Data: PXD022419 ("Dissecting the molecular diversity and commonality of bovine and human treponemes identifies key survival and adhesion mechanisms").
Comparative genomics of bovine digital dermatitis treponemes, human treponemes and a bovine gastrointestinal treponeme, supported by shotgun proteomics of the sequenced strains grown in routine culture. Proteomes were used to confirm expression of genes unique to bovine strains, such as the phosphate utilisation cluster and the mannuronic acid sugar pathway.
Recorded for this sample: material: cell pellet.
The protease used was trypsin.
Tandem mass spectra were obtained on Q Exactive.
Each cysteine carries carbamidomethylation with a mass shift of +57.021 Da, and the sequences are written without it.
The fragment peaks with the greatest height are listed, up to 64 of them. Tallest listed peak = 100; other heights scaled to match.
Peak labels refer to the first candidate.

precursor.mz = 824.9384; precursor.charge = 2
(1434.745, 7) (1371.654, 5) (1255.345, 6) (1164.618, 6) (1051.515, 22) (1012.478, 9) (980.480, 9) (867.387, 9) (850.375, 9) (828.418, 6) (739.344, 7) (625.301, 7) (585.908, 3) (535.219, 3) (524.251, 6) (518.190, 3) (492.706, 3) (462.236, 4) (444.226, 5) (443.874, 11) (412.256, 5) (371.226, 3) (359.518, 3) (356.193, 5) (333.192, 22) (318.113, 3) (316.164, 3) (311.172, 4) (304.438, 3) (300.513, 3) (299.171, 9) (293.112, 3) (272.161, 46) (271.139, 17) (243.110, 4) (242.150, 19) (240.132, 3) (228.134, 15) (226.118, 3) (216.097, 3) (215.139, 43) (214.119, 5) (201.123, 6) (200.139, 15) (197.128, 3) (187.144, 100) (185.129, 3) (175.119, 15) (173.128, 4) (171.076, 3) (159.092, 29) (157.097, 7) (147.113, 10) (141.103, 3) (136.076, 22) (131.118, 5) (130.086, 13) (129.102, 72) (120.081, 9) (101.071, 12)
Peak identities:
- immonium Q, 101.07
- y1-H2O, 129.10
- y1-NH3, 130.09
- immonium Y, 136.08
- y1, 147.11
- GV internal, 157.10
- immonium W, 159.09
- IA internal, 185.13
- a2, 187.14
- b2-H2O, 197.13
- NI-CO internal, 200.14
- VN internal, 214.12
- b2, 215.14
- NI internal, 228.13
- IQ internal, 242.15
- QN internal, 243.11
- GVN internal, 271.14
- b3, 272.16
- YE internal, 293.11
- NIA internal, 299.17
- y2-NH3, 316.16
- y2, 333.19
- IQN internal, 356.19
- b4, 371.23
- NIAI internal, 412.26
- y3-H2O, 444.23
- y3, 462.24
- QNYE internal, 535.22
- y4, 625.30
- y5, 739.34
- y6-NH3, 850.38
- y6, 867.39
- y7, 980.48
- y8, 1051.52
- y9, 1164.62
- y12, 1434.75
Candidates:
#1 TLGVNIAIQNYEWK 99%
Modifications: none
Formula: C76H117N19O22
Precursor mass error: +0.1 ppm
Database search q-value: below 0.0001